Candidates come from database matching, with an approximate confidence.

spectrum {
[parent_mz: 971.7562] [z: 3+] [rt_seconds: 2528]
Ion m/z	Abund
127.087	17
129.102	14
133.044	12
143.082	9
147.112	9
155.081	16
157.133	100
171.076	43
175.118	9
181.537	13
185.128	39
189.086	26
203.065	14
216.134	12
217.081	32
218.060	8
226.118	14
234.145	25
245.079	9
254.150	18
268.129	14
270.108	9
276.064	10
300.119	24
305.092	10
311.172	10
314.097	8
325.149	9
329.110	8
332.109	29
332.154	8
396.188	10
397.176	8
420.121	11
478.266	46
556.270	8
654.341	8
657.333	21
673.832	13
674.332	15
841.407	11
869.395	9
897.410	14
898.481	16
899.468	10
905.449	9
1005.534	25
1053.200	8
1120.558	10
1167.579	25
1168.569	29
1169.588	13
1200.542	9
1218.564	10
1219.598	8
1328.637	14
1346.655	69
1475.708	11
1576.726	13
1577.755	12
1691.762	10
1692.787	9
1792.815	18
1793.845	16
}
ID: AISEDSGC(cam)DSVTDTEPEDERELPFSK
ID confidence: 90%
Other possibilities: -
PTMs: carbamidomethylation on C8; Elemental formula: C119H185N31O52S; Bond coverage: 11 of 25; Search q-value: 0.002; Source protein: Phosphoinositide 3-kinase adapter protein 1 (Pik3ap1, Q9EQ32); Measured neutral mass: 2912.247 Da; Residues whose order the peaks leave open: A1-I2, S3-V11, P16-E17, E19-L22, P23-F24
Matched peaks:
y1	147.112
y2	234.145
y4	478.266
y8	1005.534
y9	1120.558
y11	1346.655
y11^2+	673.832
y12	1475.708
y13	1576.726
y14	1691.762
y15	1792.815
b2	185.128
y1-H2O	129.102
y2-H2O	216.134
y11-H2O	1328.637
b3-H2O	254.150
a2	157.133
internal-SGC(cam)	305.092
internal-SED-H2O	314.097
internal-SED	332.109
internal-DSGC(cam)	420.121
imm C(cam)	133.044
y11^2+ iso1	674.332

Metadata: Species of origin: Mus musculus. The study asks how loss of the microfibril protein MFAP-2 affects the extracellular matrix in fibrotic mouse liver. Livers from Mfap2 knockout mice and wild-type littermates, both given carbon tetrachloride (CCl4) for 8 weeks, were decellularized, and the insoluble matrisome of the scaffolds was compared by label-free proteomics. Liver decellularized with NaCl then SDS and acetone wash; reduced, alkylated, PNGase F deglycosylated, digested with Lys-C and trypsin, C18 desalted; nanoLC on C18 column, Orbitrap Eclipse with FAIMS, label-free DDA with HCD. Sample conditions: material: liver extracellular matrix scaffold; genotype: wild type (Mfap2+/+ littermate); treatment: carbon tetrachloride (CCl4) injection; time: 8 weeks of CCl4; extract: decellularized insoluble matrix, in-solution digest. The protein sample was treated with trypsin for digestion. Fragmented by HCD.